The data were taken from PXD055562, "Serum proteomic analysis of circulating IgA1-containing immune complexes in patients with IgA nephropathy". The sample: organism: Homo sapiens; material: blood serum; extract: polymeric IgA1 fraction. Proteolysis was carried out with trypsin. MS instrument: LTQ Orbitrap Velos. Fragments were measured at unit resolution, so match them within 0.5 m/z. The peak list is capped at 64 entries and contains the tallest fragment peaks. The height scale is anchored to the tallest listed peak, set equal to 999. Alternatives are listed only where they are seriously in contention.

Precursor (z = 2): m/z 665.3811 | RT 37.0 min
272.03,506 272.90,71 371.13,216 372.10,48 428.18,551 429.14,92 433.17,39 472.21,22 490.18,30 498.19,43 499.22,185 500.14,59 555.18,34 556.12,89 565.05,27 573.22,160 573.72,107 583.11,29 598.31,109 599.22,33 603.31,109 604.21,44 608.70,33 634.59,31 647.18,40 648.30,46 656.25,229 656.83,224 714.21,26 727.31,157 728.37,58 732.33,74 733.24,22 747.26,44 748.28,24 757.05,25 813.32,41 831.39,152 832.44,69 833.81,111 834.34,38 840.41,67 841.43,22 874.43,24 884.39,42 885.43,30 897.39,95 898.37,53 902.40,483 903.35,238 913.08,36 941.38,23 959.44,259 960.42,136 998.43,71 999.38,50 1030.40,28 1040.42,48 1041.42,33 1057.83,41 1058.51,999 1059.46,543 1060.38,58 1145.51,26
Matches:
1. AIFTGIEVAGVPR (confidence 0.99)
Modified residues: none
Formula: C61H100N16O17
Monoisotopic mass: 1328.7452 Da
Intensity explained: 84%
Backbone bonds with an ion: 10 of 12
Precursor neutral mass: 1328.748 Da
Interpreted peaks:
- y(2), 272.03
- y(3), 371.13
- y(3) M+1, 372.10
- y(4), 428.18
- y(4) M+1, 429.14
- b(4), 433.17
- b(5)-H2O, 472.21
- b(5), 490.18
- y(5), 499.22
- y(5) M+1, 500.14
- y(11)++, 573.22
- y(6), 598.31
- y(6) M+1, 599.22
- b(6), 603.31
- b(6) M+1, 604.21
- p-H2O++, 656.25
- b(7)-H2O, 714.21
- y(7), 727.31
- y(7) M+1, 728.37
- b(7), 732.33
- b(7) M+1, 733.24
- b(8)-H2O, 813.32
- b(8), 831.39
- b(8) M+1, 832.44
- y(8), 840.41
- y(8) M+1, 841.43
- a(9), 874.43
- b(9)-H2O, 884.39
- b(9)-H2O M+1, 885.43
- y(9), 897.39
- y(9) M+1, 898.37
- b(9), 902.40
- b(9) M+1, 903.35
- b(10)-H2O, 941.38
- b(10), 959.44
- b(10) M+1, 960.42
- y(10), 998.43
- y(10) M+1, 999.38
- b(11)-H2O, 1040.42
- b(11)-H2O M+1, 1041.42
- b(11), 1058.51
- b(11) M+1, 1059.46
- y(11), 1145.51